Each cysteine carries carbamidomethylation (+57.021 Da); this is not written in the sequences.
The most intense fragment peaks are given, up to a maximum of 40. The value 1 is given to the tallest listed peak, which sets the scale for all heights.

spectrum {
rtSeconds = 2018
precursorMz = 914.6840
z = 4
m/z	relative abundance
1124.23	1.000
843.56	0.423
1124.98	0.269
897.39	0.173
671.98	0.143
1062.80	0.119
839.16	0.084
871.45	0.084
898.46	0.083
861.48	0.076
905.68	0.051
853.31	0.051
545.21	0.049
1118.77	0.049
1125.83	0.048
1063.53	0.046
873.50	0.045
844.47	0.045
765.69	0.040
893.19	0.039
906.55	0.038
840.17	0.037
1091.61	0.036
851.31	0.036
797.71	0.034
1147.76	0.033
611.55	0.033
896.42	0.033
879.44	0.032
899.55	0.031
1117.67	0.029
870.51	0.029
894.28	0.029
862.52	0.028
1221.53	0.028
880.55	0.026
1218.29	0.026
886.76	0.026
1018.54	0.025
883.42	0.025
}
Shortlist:
1. GSAAPSPTVRPPDEPPMSSGADTTQPGMEVDAPHLR | low
Measured neutral mass: 3654.707 Da
Fragment assignments:
  1124.98 y(10)
  1062.80 y(30)^3
  1124.23 y(32)^3
  1118.77 b(12)
  1218.29 b(25)^2
  1125.83 y(10) 13C

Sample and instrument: The sample: run type: standard; material: synthetic tryptic peptide pool. MS/MS on Orbitrap Fusion ETD, fragmentation by CID. The fragment scans are low resolution (about ±0.5 m/z). Sample: chemically synthesised peptides.